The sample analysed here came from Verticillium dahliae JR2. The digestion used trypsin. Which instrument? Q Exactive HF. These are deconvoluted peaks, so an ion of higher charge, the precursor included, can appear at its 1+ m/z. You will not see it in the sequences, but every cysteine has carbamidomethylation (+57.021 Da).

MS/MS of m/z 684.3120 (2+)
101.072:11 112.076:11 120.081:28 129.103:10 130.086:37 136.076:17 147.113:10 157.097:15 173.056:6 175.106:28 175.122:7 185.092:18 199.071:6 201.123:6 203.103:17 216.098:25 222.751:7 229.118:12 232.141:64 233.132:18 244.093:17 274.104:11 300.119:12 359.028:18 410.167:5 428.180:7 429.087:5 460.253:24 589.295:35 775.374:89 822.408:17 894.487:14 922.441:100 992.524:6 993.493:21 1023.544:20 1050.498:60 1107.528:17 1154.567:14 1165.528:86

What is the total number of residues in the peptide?
12 amino acid residues.

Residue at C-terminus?
Arginine, i.e. R.

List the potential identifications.
TTDGAFWELDGR (99%)

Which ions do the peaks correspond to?
mz,ion
120.08,imm(F)
173.06,internal-DG
175.11,a(2)
175.12,y(1)
185.09,b(2)-H2O
201.12,internal-LD-CO
203.10,b(2)
229.12,internal-LD
232.14,y(2)
244.09,internal-DGA
274.10,internal-TDG
300.12,b(3)-H2O
428.18,b(5)-H2O
460.25,y(4)
589.30,y(5)
775.37,y(6)
922.44,y(7)
1050.50,y(9)
1165.53,y(10)

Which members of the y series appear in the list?
y1, y2, y4, y5, y6, y7, y9 and y10.

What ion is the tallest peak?
The ion y(7) gives the peak at m/z 922.441; it corresponds to the last 7 residues (FWELDGR), charge 1+.